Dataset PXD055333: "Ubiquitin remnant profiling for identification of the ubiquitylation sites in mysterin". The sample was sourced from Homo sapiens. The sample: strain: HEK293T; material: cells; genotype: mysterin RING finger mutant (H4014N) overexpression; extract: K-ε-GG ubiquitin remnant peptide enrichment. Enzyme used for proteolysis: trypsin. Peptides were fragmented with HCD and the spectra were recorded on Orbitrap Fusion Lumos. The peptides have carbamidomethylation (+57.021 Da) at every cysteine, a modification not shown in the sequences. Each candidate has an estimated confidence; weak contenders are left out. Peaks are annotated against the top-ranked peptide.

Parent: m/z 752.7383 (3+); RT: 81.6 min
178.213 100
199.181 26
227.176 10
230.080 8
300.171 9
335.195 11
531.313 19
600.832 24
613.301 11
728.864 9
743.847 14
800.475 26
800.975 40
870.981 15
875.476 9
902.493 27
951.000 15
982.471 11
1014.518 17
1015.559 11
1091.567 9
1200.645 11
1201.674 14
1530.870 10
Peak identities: y7 = 902.49, a2 = 199.18, y5 = 531.31, y14^2 = 870.98, y15^2 = 951.00, y3 = 335.20, b5 = 613.30, b2 = 227.18
Peptide candidates:
#1 ILECPICLELIK[+114.0429]EPVSTK [90%]
Chemical formula: C99H170N24O31S2 | Share of listed intensity explained: 29% | Backbone bonds with an ion: 7 of 17 | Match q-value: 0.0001 | Taxon: Homo sapiens